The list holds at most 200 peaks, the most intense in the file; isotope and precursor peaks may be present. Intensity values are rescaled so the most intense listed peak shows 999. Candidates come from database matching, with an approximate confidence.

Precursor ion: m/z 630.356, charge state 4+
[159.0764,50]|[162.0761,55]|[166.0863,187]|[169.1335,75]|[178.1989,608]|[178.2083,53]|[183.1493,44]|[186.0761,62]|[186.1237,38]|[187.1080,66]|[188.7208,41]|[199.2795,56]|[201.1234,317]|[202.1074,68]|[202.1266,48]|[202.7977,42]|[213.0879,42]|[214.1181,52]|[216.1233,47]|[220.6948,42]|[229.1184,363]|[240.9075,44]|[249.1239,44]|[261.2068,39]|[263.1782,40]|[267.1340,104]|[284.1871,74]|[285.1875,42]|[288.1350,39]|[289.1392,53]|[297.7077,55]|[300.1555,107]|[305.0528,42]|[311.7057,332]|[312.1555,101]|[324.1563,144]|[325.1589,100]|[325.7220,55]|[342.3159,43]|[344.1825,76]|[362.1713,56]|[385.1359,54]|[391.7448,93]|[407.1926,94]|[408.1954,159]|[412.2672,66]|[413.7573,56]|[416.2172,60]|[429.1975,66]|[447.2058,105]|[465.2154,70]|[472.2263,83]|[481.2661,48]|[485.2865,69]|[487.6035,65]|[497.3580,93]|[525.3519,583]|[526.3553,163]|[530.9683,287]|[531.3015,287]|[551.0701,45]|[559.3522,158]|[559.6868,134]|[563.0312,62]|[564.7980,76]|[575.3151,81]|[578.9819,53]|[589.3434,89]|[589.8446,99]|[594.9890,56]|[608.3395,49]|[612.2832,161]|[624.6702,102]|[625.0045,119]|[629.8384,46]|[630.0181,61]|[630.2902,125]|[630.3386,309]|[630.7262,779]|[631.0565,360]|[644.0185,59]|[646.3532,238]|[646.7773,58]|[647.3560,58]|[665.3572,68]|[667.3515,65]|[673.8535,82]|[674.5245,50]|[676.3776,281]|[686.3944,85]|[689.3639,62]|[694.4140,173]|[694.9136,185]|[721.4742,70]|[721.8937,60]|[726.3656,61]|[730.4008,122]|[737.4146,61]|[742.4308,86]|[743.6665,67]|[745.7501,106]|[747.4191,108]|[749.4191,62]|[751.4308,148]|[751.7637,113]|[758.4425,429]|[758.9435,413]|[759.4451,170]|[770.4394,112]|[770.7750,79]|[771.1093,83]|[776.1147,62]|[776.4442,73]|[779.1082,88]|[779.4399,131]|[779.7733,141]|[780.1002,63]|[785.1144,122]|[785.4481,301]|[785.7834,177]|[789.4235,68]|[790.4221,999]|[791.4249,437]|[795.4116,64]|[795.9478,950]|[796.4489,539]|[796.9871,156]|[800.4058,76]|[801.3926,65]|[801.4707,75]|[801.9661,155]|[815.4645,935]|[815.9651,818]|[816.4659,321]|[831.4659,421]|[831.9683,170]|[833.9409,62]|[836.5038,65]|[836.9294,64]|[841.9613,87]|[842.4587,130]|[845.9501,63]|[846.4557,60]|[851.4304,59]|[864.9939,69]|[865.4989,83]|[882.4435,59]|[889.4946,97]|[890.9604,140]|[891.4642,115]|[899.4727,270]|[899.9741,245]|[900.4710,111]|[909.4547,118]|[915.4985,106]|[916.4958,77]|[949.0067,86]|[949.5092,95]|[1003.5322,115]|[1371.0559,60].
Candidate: LRAAIPVDNARPLQNVNGRPVTF (high)
Formula: C111H184N36O31 | Theoretical neutral mass: 2517.3928 Da | Intensity explained: 43% | Bond coverage: 14 of 22 | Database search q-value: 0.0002 | Measured neutral mass: 2517.395 Da | Stretches of unproven order: L1-A4, N9-A10, P12-L13, G18-V21
Peak assignments:
y1: 166.0863
y2: 267.1340
y6: 676.3776
y7: 790.4221
y8: 889.4946
y9: 1003.5322
y13^2: 749.4191
y15^2: 841.9613
y16^2: 899.4727
y17^2: 949.0067
y18^3: 665.3572
b4: 412.2672
b5: 525.3519
b5^2: 263.1782
b6^2: 311.7057
b7: 721.4742
b8: 836.5038
b11^2: 589.3434
b13^2: 694.4140
b14^2: 758.4425
b15^2: 815.4645
b16^2: 864.9939
b21^3: 751.4308
b22^3: 785.1144
y2-H2O: 249.1239
y16-NH3^2: 890.9604
a5: 497.3580
internal PVD: 312.1555
b5 iso1: 526.3553
b11^2 iso1: 589.8446
b13^2 iso1: 694.9136
b21^3 iso1: 751.7637
b14^2 iso1: 758.9435
b14^2 iso2: 759.4451
b22^3 iso1: 785.4481
b22^3 iso2: 785.7834
y7 iso1: 791.4249
b15^2 iso1: 815.9651
b15^2 iso2: 816.4659
y15^2 iso1: 842.4587
b16^2 iso1: 865.4989
y16-NH3^2 iso1: 891.4642
y16^2 iso1: 899.9741
y16^2 iso2: 900.4710
y17^2 iso1: 949.5092

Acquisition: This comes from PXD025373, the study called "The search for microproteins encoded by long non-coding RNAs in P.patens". The sample was taken from Physcomitrium patens. The sample: material: gametophore; extract: endogenous peptides. No digest: the peptides were measured without adding a protease. How were the spectra acquired? On Q Exactive HF, using HCD.